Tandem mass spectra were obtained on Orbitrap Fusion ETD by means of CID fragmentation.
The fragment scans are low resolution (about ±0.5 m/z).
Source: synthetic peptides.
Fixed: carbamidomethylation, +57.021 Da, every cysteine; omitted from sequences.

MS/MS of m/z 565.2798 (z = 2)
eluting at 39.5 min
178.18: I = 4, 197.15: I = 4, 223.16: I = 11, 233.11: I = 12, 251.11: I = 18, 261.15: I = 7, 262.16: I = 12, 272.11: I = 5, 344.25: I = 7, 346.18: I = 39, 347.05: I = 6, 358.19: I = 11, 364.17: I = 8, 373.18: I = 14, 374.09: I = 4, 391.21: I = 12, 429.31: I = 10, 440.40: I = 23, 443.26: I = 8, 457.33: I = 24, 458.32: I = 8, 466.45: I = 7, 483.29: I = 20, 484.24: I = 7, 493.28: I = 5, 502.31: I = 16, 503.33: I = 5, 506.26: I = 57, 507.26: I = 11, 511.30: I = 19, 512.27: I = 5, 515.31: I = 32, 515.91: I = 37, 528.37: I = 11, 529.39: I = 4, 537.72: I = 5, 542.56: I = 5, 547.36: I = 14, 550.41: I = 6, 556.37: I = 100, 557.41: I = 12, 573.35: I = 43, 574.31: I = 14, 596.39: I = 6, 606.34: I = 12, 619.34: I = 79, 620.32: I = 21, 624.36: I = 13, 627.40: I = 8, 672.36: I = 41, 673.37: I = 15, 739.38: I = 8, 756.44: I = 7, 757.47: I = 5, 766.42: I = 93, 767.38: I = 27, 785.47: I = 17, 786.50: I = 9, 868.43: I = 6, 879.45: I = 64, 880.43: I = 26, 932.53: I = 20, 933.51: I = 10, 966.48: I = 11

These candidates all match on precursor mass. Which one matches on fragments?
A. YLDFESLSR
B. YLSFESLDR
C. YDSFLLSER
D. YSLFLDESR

D, namely YSLFLDESR.

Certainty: 0.99
Peaks accounted for: 556.37 (prec-H2O++), 766.42 (y(6)), 619.34 (y(5)), 879.45 (y(7)), 506.26 (y(4)), 346.18 (b(3)-H2O), 767.38 (y(6) 13C), 880.43 (y(7) 13C), 440.40 (y(7)++), 620.32 (y(5) 13C), 483.29 (a(4)), 511.30 (b(4)), 251.11 (b(2)), 373.18 (y(3)-H2O), 624.36 (b(5)), 233.11 (b(2)-H2O), 606.34 (b(5)-H2O), 391.21 (y(3)), 262.16 (y(2)), 507.26 (y(4) 13C), 966.48 (y(8)), 223.16 (a(2)), 364.17 (b(3)), 739.38 (b(6)), 868.43 (b(7)), 596.39 (a(5)), 512.27 (b(4) 13C), 493.28 (b(4)-H2O), 374.09 (y(3)-H2O 13C)